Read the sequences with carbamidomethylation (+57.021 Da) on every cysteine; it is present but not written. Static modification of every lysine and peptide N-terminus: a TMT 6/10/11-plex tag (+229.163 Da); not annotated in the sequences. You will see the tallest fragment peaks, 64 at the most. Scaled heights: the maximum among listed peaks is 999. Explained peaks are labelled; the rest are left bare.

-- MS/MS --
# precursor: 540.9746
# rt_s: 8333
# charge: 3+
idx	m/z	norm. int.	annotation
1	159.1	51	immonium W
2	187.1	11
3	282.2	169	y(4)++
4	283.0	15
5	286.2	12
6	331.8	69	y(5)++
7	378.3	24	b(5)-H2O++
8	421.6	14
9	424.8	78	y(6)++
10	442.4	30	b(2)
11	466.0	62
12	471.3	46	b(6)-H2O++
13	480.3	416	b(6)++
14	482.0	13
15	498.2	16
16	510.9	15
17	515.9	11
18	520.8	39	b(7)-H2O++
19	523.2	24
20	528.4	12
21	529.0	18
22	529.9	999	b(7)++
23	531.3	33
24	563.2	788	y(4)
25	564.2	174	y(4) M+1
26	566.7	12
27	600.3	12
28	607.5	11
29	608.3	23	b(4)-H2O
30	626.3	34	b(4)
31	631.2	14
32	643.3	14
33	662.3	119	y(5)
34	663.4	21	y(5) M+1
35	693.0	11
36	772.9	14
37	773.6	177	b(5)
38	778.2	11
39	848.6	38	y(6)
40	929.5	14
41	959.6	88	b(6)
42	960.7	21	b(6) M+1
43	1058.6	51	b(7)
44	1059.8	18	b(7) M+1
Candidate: LVPSFWVPYQR
Reliability: high
Bonds covered: 5 of 10; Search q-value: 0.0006; Source protein: Equilibrative Nucleoside Transporter (PAPYR_2860, A0ABQ8UUF7); Species: Paratrimastix pyriformis; Measured neutral mass: 1619.902 Da

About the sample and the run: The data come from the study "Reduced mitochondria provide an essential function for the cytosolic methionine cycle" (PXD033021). This sample is of Paratrimastix pyriformis origin. Experimental condition: material: cells; tmt channels: differential centrifugation subcellular fractions (LOPIT). The protein sample was treated with trypsin for digestion. Fragmentation by CID; spectra measured on Orbitrap Fusion. Fragment tolerance: 0.5 m/z.